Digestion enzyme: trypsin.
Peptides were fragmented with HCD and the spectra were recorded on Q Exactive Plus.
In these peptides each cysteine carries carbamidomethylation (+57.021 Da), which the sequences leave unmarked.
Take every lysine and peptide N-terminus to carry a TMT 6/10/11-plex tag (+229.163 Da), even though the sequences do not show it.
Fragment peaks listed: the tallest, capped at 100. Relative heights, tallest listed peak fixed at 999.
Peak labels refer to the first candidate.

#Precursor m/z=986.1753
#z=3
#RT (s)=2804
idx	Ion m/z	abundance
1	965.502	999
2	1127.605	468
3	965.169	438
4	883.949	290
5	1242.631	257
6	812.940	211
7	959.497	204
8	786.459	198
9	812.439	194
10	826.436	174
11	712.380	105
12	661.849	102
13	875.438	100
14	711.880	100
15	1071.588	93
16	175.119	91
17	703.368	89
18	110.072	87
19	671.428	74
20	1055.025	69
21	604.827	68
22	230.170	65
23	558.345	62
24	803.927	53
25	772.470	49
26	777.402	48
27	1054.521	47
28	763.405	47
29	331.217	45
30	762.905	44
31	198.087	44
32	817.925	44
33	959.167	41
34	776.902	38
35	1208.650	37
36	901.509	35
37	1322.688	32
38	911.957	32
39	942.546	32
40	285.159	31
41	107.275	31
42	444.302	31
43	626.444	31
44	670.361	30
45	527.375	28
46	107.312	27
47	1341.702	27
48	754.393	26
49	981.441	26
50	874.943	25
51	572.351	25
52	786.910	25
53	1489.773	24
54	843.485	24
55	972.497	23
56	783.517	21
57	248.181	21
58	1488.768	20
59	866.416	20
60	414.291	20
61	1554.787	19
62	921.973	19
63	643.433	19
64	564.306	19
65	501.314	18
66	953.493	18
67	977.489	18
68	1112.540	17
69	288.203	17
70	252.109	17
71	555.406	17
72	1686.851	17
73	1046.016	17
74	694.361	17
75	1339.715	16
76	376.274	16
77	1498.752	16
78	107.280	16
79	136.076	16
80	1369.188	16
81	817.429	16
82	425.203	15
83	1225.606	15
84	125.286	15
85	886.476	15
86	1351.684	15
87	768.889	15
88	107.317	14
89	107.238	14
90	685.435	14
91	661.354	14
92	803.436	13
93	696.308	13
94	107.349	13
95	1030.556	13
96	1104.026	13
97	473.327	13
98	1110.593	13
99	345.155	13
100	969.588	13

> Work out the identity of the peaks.
175.119 (y1 +R) | 288.203 (y2 +L) | 501.314 (y4 +NV) | 572.351 (y5 +A) | 685.435 (y6 +L) | 772.470 (y7 +S) | 901.509 (y8 +E) | 1030.556 (y9 +E) | 1127.605 (y10 +P) | 564.306 (y10^2) | 1242.631 (y11 +D) | 1341.702 (y12 +V) | 1488.768 (y13 +F) | 331.217 (b1 +T) | 444.302 (b2 +L) | 558.345 (b3 +N) | 671.428 (b4 +I) | 661.354 (b10^2) | 1225.606 (y11-NH3) | 866.416 (y15-H2O^2) | 643.433 (a4) | 110.072 (imm. H) | 230.170 (tag ion) | 1489.773 (y13+i)

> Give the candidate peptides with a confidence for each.
TLNINGVEHNM[+15.9949]FVDPEESLANVLR (0.99)

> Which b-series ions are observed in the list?
b1, b2, b3, b4 and b10.

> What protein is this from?
2Fe-2S iron-sulfur cluster binding domain-containing protein (E8L03_11880, A0ABX6NH41), residues 5 to 28; number of other genes with the same peptide: 1.

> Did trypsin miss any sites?
Missed cleavages: none.